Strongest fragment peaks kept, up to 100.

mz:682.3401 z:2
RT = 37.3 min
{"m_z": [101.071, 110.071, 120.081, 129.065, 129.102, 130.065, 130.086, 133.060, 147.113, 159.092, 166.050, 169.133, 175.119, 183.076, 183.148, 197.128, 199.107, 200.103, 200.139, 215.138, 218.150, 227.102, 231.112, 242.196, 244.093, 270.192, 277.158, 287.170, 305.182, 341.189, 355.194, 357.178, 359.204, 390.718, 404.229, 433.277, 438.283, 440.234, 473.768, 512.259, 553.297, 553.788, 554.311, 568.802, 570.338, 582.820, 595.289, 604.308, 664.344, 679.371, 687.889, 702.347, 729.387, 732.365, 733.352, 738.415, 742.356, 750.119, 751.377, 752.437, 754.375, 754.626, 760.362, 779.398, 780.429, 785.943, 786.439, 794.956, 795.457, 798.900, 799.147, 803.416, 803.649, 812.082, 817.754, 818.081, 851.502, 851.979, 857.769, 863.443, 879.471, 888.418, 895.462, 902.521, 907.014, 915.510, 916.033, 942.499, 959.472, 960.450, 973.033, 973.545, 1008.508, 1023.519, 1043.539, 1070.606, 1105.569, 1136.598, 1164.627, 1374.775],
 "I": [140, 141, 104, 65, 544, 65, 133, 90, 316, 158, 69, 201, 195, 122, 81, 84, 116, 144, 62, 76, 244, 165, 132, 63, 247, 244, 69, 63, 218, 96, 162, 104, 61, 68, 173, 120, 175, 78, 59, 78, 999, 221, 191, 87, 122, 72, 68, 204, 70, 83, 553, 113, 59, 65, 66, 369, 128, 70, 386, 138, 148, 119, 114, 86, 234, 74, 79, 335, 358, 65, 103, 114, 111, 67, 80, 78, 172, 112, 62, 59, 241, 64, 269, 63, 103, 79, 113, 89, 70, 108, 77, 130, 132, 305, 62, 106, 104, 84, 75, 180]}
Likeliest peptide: (-17.03)-QFPEKFAEWAK (near certain)
Modified residues: cyclisation to pyroglutamate on the N-terminus
Molecular formula: C67H90N14O17
Precursor mass error: +3.5 ppm
Intensity explained: 26%
Backbone bonds with an ion: 8 of 10
Annotated peaks: 147.11 (y1), 218.15 (y2), 404.23 (y3), 604.31 (y5), 751.38 (y6), 879.47 (y7), 440.23 (y7²⁺), 1008.51 (y8), 1105.57 (y9), 760.36 (b6), 960.45 (b8), 129.10 (y1-H2O), 130.09 (y1-NH3), 200.14 (y2-H2O), 595.29 (b5-H2O), 742.36 (b6-H2O), 231.11 (a2), 355.19 (int(PEK)), 702.35 (int(PEKFAE)), 101.07 (Imm-Q), 120.08 (Imm-F), 159.09 (Imm-W)
Looks chimeric with: RIPADQVDQLLTPIFDREAIKSAK (4+), giving 270.19 (b2), 305.18 (y3), 433.28 (y4), 438.28 (b4), 895.46 (b8), 1023.52 (b9), 1136.60 (b10), 1374.78 (y12)

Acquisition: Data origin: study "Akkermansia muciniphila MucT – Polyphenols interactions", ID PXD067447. The sample derives from Akkermansia muciniphila ATCC BAA-835. Sample details: strain: MucT (ATCC BAA-835); material: cells; medium: basal medium; treatment: vehicle control; time: 21 h. Enzyme used for proteolysis: trypsin. Recorded with HCD fragmentation (instrument: Orbitrap Exploris 480).